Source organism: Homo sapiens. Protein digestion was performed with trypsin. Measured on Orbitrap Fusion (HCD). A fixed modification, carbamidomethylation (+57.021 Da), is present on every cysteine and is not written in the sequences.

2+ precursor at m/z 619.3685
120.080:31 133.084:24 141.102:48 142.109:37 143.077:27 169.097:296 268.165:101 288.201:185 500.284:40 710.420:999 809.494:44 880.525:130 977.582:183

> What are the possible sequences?
LFPAVPLPDIR
Confidence in the match: confident

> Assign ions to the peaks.
120.080 -> imm. F | 141.102 -> PA-CO internal | 169.097 -> PA internal | 268.165 -> PAV internal | 288.201 -> y2 | 500.284 -> y4 | 710.420 -> y6 | 809.494 -> y7 | 880.525 -> y8 | 977.582 -> y9

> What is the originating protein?
Meiosis regulator and mRNA stability factor 1 (MARF1, Q9Y4F3), residues 74 to 84.

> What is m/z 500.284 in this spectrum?
Ion: y4. m/z: 500.284. Corresponds to the last 4 residues (PDIR), charge 1+.

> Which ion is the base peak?
Peak m/z 710.420 -> y6: the last 6 residues (PLPDIR), charge 1+.